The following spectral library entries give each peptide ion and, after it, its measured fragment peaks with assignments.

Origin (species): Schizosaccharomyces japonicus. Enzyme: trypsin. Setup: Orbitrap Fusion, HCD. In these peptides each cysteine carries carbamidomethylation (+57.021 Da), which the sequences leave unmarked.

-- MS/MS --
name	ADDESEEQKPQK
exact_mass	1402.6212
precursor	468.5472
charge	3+
m/z|RA|label
100.490|904|
102.341|857|
112.050|3854|
112.086|1102|
117.202|1327|
118.381|1037|
120.726|1127|
129.102|1838|y1-H2O
141.066|2951|
152.006|1225|
159.076|4140|a2
173.465|4470|
173.483|3822|
187.071|3394|b2
197.164|2045|
198.412|1670|
217.082|3373|internal ES
225.160|1373|
226.118|1467|internal PQ
231.062|1991|internal DD
245.077|2302|internal DE
309.524|1549|
372.223|7981|y3
487.251|4723|y8^2
500.313|2101|y4
517.789|1716|
542.773|2540|y9-H2O^2
543.267|2037|y9-NH3^2
551.773|2415|y9^2
552.269|2550|
609.287|9999|y10^2
628.379|3089|y5
666.799|7156|y11^2
739.417|2222|y6-H2O
757.421|5372|y6
759.248|2187|
886.462|2874|y7
897.339|4647|
915.348|9331|
973.488|4251|y8
ID confidence: 99%

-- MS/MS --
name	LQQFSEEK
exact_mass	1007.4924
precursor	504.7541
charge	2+
m/z|RA|label
129.102|582|y1-H2O
131.118|1481|
136.076|675|
147.113|694|y1
173.464|1485|
173.484|1602|
196.966|525|
201.122|630|
204.135|1743|
225.124|1339|b2-NH3
242.151|3134|b2
258.148|788|y2-H2O
276.156|1361|y2
281.052|589|
284.159|626|
290.319|501|
299.062|1084|
317.220|1324|
329.090|1124|
359.193|889|
370.209|823|b3
400.984|677|
416.041|847|
418.998|1589|
439.208|1891|y7-H2O^2
487.302|564|
492.232|2048|y4
496.249|605|p-NH3^2
599.320|792|
639.302|3614|y5
670.393|548|
681.376|1185|
749.354|3207|y6-H2O
750.340|5773|y6-NH3
767.362|9999|y6
878.400|4754|y7-NH3
895.425|1888|y7
898.000|608|
986.385|2629|
1001.690|917|
ID confidence: 99%